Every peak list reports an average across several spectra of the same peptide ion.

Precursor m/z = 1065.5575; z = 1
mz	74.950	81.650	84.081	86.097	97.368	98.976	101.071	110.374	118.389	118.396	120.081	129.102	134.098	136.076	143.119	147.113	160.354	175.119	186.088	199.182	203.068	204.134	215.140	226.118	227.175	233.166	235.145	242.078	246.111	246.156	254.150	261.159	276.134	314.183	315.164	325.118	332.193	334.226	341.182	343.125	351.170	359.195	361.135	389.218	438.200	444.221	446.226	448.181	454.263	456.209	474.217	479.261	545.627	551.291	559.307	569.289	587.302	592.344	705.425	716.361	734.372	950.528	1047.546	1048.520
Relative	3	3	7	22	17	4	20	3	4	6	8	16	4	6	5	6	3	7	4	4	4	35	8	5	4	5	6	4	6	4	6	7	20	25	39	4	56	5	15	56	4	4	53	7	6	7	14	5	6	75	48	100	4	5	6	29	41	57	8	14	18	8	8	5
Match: DSGTILFQGK
Match probability: 99%
Modified residues: none; Formula: C47H76N12O16; Calculated monoisotopic mass: 1064.5502 Da; Intensity explained: 75%; Protein match: Galactose/methyl galactoside import ATP-binding protein MglA (mglA, P0AAG8); Protein positions: 66-75; Residues whose order the peaks leave open: G3-T4
Assigned peaks: K-17 immonium (84.081), L/I immonium (86.097), Q immonium (101.071), F immonium (120.081), y1-18 (129.102), y1 (147.113), QG internal (186.088), IL-28 internal (199.182), b2 (203.068), y2 (204.134), TI internal (215.140), IL internal (227.175), LF-28 internal (233.166), SGT internal (246.111), LF internal (261.159), FQ internal (276.134), y3-18 (314.183), y3 (332.193), SGTI internal (359.195), b4 (361.135), LFQ internal (389.218), a5 (446.226), b5-18 (456.209), b5 (474.217), y4 (479.261), a6 (559.307), b6-18 (569.289), b6 (587.302), y5 (592.344), y6 (705.425), b7-18 (716.361), b7 (734.372), y9 (950.528), prec-18 (1047.546), prec-17 (1048.520)

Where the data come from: Sample organism: Escherichia coli. Fragmentation mode: HCD.